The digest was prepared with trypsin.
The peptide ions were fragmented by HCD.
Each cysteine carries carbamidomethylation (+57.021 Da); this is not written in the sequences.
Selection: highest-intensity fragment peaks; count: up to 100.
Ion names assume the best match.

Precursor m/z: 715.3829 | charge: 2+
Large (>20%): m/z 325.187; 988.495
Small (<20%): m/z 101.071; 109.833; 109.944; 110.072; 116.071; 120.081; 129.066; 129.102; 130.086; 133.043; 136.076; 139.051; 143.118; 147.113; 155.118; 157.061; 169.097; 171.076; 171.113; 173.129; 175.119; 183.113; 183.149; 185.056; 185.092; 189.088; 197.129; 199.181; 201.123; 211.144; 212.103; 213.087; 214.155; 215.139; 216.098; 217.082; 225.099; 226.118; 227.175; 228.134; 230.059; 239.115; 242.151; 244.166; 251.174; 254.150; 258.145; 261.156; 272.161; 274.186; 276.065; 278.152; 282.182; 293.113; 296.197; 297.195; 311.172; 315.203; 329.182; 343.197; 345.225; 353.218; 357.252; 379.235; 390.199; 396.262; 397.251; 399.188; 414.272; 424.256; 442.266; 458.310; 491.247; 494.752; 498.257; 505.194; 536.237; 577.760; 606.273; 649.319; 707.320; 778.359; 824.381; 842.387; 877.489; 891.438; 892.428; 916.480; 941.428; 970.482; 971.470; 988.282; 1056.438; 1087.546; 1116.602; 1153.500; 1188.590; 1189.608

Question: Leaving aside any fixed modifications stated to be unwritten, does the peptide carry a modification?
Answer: The answer is no.

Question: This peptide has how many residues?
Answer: 14 residues in total.

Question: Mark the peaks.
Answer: {"101.071": "a(2)", "129.066": "b(2)", "129.102": "y(1)-18", "130.086": "y(1)-17", "147.113": "y(1)", "214.155": "a(3)", "242.151": "b(3)", "254.150": "int. GLT-18", "258.145": "y(2)-18", "272.161": "int. GLT", "282.182": "int. PLA", "315.203": "a(4)", "325.187": "b(4)-18", "343.197": "b(4)", "390.199": "y(3)", "414.272": "a(5)", "424.256": "b(5)-18", "442.266": "b(5)", "491.247": "y(4)", "494.752": "y(9)^2", "498.257": "int. PLATD", "606.273": "y(5)", "707.320": "y(6)", "778.359": "y(7)", "891.438": "y(8)", "970.482": "y(9)-18", "971.470": "y(9)-17", "988.495": "y(9)"}

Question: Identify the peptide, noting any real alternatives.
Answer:
1) AGLTVPLATDTNEK (prob. 0.99)

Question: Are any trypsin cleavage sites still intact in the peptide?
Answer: No missed sites.

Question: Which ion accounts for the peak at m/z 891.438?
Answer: Peak at m/z 891.438, assigned y(8): the last 8 residues (LATDTNEK), charge 1+.